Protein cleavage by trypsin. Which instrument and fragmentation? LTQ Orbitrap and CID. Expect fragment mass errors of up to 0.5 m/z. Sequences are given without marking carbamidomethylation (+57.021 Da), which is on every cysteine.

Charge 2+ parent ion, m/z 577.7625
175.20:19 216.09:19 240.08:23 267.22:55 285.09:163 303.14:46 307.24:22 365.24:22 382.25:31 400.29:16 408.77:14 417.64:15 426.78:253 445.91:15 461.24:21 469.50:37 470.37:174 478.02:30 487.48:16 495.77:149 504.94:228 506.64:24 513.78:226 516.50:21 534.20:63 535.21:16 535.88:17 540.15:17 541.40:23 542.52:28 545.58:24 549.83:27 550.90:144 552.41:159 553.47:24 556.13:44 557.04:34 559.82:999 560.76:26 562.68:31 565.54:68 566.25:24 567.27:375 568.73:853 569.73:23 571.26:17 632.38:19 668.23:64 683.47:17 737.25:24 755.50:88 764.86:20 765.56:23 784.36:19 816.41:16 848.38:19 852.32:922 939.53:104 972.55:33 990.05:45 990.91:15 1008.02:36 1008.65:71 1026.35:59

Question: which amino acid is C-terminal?
K (lysine).

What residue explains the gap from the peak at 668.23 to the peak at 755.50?
The gap amounts to 87.27; the matching residue is serine (S) at residue mass 87.03.

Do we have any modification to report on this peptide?
The answer is no.

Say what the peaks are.
b4-H2O 285.09 | b4 303.14 | y2 307.24 | b5-H2O 382.25 | y7 2+ 426.78 | y3 or y8 2+ 470.37 | y9-H2O 2+ 504.94 | y9 2+ 513.78 | y4 567.27 | precursor-H2O 2+ 568.73 | y5 668.23 | y6-H2O 737.25 | y6 755.50 | y7 852.32 | y8 939.53 | y9 1026.35

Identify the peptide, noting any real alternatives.
GASSPSTPYCK
Match probability: 0.99
Also possible: none

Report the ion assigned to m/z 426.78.
What appears at m/z 426.78 is y7 2+, namely the last 7 residues (PSTPYCK), charge 2+.

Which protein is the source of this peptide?
Pyruvate:ferredoxin oxidoreductase (nifJ, A0A1F2PLS7, Acetobacterium wieringae), residues 844 to 854.